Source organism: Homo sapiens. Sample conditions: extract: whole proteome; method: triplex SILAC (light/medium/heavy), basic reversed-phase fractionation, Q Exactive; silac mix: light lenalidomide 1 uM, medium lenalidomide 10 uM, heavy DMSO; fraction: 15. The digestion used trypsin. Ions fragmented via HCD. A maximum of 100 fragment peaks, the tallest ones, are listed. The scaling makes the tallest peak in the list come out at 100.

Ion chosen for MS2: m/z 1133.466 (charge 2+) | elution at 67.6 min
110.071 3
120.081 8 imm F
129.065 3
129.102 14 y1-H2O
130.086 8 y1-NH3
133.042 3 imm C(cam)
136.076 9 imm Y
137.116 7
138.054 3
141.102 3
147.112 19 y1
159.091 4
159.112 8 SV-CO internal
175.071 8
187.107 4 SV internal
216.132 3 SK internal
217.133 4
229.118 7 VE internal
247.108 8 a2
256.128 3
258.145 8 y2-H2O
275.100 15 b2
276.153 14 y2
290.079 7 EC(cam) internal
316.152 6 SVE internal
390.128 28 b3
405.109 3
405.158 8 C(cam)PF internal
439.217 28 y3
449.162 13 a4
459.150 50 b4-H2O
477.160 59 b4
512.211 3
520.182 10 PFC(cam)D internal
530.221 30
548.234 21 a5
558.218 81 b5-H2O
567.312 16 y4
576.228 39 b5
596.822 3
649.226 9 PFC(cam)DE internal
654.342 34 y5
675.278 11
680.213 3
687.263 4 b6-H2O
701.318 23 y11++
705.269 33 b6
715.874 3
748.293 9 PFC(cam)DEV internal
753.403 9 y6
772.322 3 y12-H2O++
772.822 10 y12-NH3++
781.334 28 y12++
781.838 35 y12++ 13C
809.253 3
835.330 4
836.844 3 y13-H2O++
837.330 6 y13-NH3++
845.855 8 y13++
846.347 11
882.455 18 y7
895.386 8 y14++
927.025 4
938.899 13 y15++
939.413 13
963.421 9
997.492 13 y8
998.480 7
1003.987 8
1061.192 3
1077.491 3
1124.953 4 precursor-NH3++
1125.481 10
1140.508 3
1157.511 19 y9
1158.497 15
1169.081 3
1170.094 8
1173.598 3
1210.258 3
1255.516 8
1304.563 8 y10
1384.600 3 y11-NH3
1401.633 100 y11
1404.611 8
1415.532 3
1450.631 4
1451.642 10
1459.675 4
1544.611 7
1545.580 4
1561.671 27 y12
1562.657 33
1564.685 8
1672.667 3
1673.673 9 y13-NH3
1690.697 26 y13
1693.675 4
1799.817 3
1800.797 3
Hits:
1. (pyro)-QYDSVEC(cam)PFC(cam)DEVSKYEK: secure
PTMs: cyclisation to pyroglutamate on the N-terminus, carbamidomethylation on C7 and carbamidomethylation on C10; Chemical formula: C98H140N22O36S2; Backbone bonds with an ion: 16 of 17; From protein: Cyclin-dependent kinase 9 (CDK9, P50750); Residues the ladder does not order: Q1-Y2